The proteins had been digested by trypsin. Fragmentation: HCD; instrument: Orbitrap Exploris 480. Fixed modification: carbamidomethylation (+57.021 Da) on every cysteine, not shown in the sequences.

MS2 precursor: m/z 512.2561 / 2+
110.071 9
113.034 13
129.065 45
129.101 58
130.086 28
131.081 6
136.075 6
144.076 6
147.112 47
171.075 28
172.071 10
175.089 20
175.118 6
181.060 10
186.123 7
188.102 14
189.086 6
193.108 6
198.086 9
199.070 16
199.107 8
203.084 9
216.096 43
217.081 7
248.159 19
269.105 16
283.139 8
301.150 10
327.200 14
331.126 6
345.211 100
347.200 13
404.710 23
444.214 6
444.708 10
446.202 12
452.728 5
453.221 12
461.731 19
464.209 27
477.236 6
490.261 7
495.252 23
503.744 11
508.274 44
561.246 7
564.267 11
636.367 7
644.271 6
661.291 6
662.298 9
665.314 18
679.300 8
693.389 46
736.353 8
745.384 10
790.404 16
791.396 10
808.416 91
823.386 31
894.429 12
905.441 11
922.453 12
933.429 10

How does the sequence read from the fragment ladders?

The uncharged mass of the precursor at m/z 512.2561 (2+) is 1022.498 Da.

With water plus a proton (19.018) as the starting point, the y ladder from the C-terminus reads:
y1 147.112: +128.094 = K
y2 248.159: +101.047 = T
y3 345.211: +97.052 = P
y4 508.274: +163.063 = Y
y5 636.367: +128.093 = K
y6 693.389: +57.022 = G
y7 808.416: +115.027 = perhaps D
y8 922.453: +114.037 = N
From the last y ion up to MH+: 101.05 = T

b series (read from the N-terminus; start 1.007, a proton):
b2 216.096: +215.089 = perhaps N + T, or Q + S (order unknown)
b3 331.126: +115.030 = perhaps D
b? 679.300: +348.174 = residues not identified by this step
From the end of the b ladder to the whole peptide (MH+, less water): 326.19 = residues not identified by this step

Sequence with mass gaps: TN[115.030 Da]GKYPTK.

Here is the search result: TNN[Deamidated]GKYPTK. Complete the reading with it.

115.030 = N[Deamidated] (calculated 115.027)
The peptide's calculated mass is 1022.503 Da.

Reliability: confident
Peak labels: 129.101: y1-H2O, 130.086: y1-NH3, 136.075: imm(Y), 147.112: y1, 186.123: internal GK, 188.102: a2, 198.086: b2-H2O, 199.070: b2-NH3, 199.107: internal PT, 216.096: b2, 248.159: y2, 301.150: internal N[Deamidated]GK, 327.200: y3-H2O, 331.126: b3, 345.211: y3, 347.200: y6(2+), 404.710: y7(2+), 452.728: y8-H2O(2+), 453.221: y8-NH3(2+), 461.731: y8(2+), 464.209: internal N[Deamidated]GKY, 490.261: y4-H2O, 503.744: p-NH3(2+), 508.274: y4, 636.367: y5, 661.291: b6-H2O, 679.300: b6, 693.389: y6, 790.404: y7-H2O, 791.396: y7-NH3, 808.416: y7, 922.453: y8